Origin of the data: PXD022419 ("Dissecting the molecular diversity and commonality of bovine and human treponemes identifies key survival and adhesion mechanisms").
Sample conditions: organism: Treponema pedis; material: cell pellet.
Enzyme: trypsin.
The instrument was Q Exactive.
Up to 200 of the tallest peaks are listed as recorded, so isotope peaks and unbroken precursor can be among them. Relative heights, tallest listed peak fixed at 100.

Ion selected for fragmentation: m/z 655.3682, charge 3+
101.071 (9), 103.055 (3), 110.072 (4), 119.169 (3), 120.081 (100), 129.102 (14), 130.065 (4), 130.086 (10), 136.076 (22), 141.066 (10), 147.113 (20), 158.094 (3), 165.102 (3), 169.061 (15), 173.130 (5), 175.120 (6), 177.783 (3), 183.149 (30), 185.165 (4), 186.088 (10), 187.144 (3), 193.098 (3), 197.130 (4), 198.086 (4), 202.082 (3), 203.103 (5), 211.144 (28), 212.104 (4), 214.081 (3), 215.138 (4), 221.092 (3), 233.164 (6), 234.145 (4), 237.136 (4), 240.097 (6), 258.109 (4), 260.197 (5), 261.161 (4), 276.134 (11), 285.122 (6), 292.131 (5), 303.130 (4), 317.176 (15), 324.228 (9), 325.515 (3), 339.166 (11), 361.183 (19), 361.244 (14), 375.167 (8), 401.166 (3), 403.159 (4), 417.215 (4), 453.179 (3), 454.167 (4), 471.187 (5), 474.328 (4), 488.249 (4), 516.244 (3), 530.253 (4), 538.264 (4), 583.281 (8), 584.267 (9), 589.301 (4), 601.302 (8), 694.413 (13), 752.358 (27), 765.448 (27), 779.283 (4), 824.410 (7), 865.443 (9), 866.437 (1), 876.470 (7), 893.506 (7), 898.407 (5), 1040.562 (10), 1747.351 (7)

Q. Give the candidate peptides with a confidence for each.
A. ANSGSAIPILFQAGYLTIK
Certainty: 99%

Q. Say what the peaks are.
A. imm. F at 120.081 | IP-CO internal at 183.149 | IP internal at 211.144 | y7 at 765.448 | imm. Y at 136.076 | y1 at 147.113 | b2-NH3 at 169.061 | y3 at 361.244 | y1-H2O at 129.102 | y6 at 694.413 | FQ internal at 276.134 | b2 at 186.088 | y9 at 1040.562 | y1-NH3 at 130.086 | IPI internal at 324.228 | imm. Q at 101.071 | b7-NH3 at 584.267 | b7 at 601.302 | b7-H2O at 583.281 | y8-NH3 at 876.470 | y8 at 893.506 | LF-CO internal at 233.164 | b6-NH3 at 471.187 | y2 at 260.197 | AGY internal at 292.131 | LT internal at 215.138 | SGSA internal at 303.130 | LF internal at 261.161 | LT-H2O internal at 197.130 | y4 at 474.328 | LT-CO internal at 187.144 | GY-CO internal at 193.098 | GY internal at 221.092 | a2 at 158.094 | NS internal at 202.082